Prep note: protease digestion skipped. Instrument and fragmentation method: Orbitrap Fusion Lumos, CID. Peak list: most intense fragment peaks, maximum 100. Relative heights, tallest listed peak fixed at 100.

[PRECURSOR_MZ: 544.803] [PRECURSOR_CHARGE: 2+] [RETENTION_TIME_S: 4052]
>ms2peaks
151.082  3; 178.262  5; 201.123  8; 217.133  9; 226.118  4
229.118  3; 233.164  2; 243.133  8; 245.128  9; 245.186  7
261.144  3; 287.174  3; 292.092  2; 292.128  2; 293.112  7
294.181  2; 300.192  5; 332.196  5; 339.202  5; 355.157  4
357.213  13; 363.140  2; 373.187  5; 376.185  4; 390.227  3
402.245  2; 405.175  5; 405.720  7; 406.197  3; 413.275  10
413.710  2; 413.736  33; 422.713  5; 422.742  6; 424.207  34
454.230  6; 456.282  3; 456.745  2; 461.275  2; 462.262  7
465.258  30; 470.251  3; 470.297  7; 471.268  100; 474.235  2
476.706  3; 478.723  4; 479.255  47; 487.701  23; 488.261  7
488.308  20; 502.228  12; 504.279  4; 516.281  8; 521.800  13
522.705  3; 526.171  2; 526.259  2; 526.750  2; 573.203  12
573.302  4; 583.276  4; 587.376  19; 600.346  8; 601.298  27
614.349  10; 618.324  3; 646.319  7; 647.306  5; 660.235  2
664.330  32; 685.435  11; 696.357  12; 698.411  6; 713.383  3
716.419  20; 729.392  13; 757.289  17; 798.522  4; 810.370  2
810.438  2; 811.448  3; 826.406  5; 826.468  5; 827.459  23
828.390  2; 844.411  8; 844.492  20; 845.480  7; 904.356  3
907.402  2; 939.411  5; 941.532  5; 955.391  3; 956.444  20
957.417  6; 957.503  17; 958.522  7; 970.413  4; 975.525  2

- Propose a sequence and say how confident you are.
  FPQEVKDLL
Confidence: confident
Alternative assignments: none close

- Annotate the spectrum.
  y2 at 245.186, y4 at 488.308, y5 at 587.376, y6 at 716.419, y7²⁺ at 422.742, y8 at 941.532, y8²⁺ at 471.268, b2 at 245.128, b3 at 373.187, b4 at 502.228, b5 at 601.298, b6 at 729.392, b7²⁺ at 422.713, b8 at 957.503, b8²⁺ at 479.255, y4-H2O at 470.297, y6-H2O at 698.411, y7-H2O at 826.468, y7-H2O²⁺ at 413.736, y8-H2O²⁺ at 462.262, b7-H2O at 826.406, b7-H2O²⁺ at 413.710, b8-H2O²⁺ at 470.251, a2 at 217.133, a4 at 474.235, a5 at 573.302, internal EV-CO at 201.123, internal PQ at 226.118, internal EV at 229.118, internal EVK-H2O at 339.202, internal EVK at 357.213, internal PQEV at 454.230, internal VKDL at 456.282

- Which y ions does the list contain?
  y2, y4, y5, y6, y7 and y8.